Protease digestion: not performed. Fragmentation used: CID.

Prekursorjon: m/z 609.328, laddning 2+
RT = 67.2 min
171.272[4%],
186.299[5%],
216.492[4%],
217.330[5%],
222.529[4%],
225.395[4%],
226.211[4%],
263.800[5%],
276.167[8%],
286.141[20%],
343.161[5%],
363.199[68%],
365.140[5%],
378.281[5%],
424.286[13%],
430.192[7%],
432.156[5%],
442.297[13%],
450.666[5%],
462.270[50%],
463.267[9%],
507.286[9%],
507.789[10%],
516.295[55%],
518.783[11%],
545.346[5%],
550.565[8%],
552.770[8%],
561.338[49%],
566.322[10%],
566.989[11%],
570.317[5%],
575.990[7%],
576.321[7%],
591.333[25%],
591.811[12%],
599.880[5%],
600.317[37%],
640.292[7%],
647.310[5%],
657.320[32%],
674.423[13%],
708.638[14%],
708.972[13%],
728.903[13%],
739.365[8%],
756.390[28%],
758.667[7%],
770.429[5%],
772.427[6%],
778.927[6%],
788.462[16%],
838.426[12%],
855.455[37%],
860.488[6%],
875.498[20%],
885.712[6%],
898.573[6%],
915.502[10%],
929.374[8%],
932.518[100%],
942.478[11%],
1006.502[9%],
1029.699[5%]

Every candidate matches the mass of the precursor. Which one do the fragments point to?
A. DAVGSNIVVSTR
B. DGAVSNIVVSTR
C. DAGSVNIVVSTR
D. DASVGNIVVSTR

A, which is DAVGSNIVVSTR.

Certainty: 99%
Fragment assignments: 276.167 y2 +TR, 363.199 y3 +S, 462.270 y4 +V, 561.338 y5 +V, 674.423 y6 +I, 788.462 y7 +N, 875.498 y8 +S, 932.518 y9 +G, 516.295 y10 2+ +V, 286.141 b3 +DAV, 343.161 b4 +G, 430.192 b5 +S, 657.320 b7 +NI, 756.390 b8 +V, 855.455 b9 +V, 942.478 b10 +S, 915.502 y9-NH3, 507.286 y10-H2O 2+, 507.789 y10-NH3 2+, 640.292 b7-NH3, 739.365 b8-NH3, 838.426 b9-NH3, 600.317 precursor-H2O 2+